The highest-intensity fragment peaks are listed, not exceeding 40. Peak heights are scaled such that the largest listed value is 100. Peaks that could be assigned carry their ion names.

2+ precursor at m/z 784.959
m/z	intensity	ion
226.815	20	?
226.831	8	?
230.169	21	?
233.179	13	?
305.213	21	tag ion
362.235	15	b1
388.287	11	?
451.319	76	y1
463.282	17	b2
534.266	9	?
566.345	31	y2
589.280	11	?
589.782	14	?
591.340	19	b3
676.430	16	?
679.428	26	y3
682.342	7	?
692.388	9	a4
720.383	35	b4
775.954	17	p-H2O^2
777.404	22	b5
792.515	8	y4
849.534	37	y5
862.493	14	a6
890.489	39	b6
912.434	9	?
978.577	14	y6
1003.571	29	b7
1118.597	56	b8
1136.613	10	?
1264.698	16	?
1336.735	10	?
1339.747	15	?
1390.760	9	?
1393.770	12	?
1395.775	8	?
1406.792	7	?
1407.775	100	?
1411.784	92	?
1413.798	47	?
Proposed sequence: [TMTpro]-GTQEGLLDK[TMTpro] (confidence 0.99)
Calculated mass: 1567.9067 Da; Intensity explained: 51%; Bonds covered: 8 of 8; Protein match: Methylisocitrate lyase (Bd2502, Q6MKA5); Organism: Bdellovibrio bacteriovorus; Precursor neutral mass: 1567.903 Da

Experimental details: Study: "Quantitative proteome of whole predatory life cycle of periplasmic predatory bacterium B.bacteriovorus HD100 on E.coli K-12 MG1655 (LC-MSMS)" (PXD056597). The sample material stems from Bdellovibrio bacteriovorus HD100. Conditions of this sample: strain: HD100 and K-12 MG1655; material: cell pellet; genotype: wild type; medium: Ca/HEPES buffer. Cleaved with trypsin. Recorded on Orbitrap Fusion Lumos.